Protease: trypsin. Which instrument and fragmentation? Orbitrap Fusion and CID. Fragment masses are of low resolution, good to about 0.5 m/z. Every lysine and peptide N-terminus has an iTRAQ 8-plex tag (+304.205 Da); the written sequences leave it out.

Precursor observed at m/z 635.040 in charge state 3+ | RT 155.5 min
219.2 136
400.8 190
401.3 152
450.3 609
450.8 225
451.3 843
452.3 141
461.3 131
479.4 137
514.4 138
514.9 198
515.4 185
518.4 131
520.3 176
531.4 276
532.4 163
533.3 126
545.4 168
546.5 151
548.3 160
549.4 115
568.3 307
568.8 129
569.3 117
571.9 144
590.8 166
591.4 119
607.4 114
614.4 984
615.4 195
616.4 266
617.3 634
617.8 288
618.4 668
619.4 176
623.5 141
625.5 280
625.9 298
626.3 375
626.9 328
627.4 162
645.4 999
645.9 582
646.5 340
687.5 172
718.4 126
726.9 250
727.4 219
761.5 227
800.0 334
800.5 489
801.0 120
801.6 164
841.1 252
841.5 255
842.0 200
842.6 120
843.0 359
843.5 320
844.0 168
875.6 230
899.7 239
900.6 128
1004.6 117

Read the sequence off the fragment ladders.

The precursor ion (m/z 635.040, charge 3+) has a neutral mass of 1902.098 Da.

y series, read from the C-terminus, starting from water plus a proton (19.018):
y1 451.3: +432.3 = K(+304.21)
y2 614.4: +163.1 = Y
y3 761.5: +147.1 = F
y4 875.6: +114.1 = N
y5 1004.6: +129.0 = E
Going from the last y ion to the whole peptide (MH+): 898.5 = a gap, left open

b ions read from the N-terminal end; the starting point is a proton (1.007):
b? 687.5: +686.5 = a gap, left open
b? 800.5: +113.0 = L/I
b? 899.7: +99.2 = V

So far the sequence reads <686.5>LVENFYK, with masses in place of the unread parts. L stands for leucine or isoleucine, which have the same mass.

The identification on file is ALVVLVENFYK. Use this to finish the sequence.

686.5: [iTRAQ8plex]-ALVV, 686.463 by calculation
Its calculated mass is 1902.144 Da, and the precursor gives 1902.098.

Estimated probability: 99%
Identified fragments:
b5 2+ 400.8
b6 2+ 450.3
y1 451.3
y1 13C 452.3
a2 461.3
b7 2+ 514.9
b8 2+ 571.9
y2 614.4
y2 13C 615.4
b9 2+ 645.4
b4 687.5
b10 2+ 726.9
y3 761.5
b5 800.5
y4 875.6
b6 899.7
b6 13C 900.6
y5 1004.6